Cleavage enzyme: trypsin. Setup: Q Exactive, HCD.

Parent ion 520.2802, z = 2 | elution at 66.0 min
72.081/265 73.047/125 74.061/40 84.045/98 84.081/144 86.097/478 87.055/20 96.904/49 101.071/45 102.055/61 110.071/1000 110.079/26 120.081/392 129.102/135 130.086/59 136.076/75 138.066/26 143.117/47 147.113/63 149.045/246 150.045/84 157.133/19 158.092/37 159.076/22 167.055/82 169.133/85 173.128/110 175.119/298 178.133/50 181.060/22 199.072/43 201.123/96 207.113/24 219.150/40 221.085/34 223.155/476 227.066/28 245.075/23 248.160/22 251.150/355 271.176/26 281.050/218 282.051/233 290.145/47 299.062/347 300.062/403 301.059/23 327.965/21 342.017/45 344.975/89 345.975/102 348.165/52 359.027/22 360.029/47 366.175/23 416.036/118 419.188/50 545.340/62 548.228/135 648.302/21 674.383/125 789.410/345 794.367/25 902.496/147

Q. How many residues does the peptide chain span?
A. 9 amino acid residues.

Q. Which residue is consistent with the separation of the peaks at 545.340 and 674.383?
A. The gap equals 129.043 and corresponds to glutamate (E), which has a residue mass of 129.043.

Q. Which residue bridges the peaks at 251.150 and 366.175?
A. Subtraction gives 115.025, which matches the residue mass of aspartate (D) (115.027).

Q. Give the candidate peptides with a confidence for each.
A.
1. HLDESGIIR | 99%

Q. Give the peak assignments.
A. 84.045 [immonium E-H2O], 86.097 [immonium L/I], 102.055 [immonium E], 110.071 [immonium H], 158.092 [y1-NH3], 175.119 [y1], 223.155 [a2], 227.066 [internal DE-H2O], 245.075 [internal DE], 251.150 [b2], 271.176 [y2-NH3], 348.165 [b3-H2O], 366.175 [b3], 545.340 [y5], 674.383 [y6], 789.410 [y7], 902.496 [y8]

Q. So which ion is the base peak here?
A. Peak m/z 110.071 -> immonium H: the immonium ion of histidine.

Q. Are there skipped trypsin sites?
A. Zero missed sites.